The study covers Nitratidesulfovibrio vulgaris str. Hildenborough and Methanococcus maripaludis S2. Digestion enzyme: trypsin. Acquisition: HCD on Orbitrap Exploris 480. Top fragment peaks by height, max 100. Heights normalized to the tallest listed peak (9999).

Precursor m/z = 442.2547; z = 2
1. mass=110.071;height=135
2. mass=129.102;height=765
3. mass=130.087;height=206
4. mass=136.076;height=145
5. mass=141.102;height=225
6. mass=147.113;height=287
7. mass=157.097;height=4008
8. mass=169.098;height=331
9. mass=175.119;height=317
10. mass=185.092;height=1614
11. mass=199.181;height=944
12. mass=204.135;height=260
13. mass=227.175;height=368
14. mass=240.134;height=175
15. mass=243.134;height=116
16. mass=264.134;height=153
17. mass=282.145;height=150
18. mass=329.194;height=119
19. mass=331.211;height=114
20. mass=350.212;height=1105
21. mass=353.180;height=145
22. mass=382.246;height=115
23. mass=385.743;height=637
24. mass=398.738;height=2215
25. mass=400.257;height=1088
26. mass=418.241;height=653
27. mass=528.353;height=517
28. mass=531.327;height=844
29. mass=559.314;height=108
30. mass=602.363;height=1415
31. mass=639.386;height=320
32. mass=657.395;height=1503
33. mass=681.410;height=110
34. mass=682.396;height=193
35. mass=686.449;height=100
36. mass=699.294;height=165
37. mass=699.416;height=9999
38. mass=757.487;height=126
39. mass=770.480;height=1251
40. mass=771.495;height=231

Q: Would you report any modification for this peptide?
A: No.

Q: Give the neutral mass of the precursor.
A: By the relation M = (m/z − 1.00728) × 2, M is 882.495 Da.

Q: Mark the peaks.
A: 175.119 (y1) | 331.211 (y3) | 418.241 (y4) | 531.327 (y5) | 602.363 (y6) | 699.416 (y7) | 350.212 (y7++) | 398.738 (y8++) | 185.092 (b2) | 282.145 (b3) | 353.180 (b4) | 681.410 (y7-H2O) | 682.396 (y7-NH3) | 264.134 (b3-H2O) | 157.097 (a2) | 141.102 (int(PA-CO)) | 169.098 (int(PA))

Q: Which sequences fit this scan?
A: {"SPPAISGVR": "confident"}

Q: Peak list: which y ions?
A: y1, y3, y4, y5, y6, y7 and y8.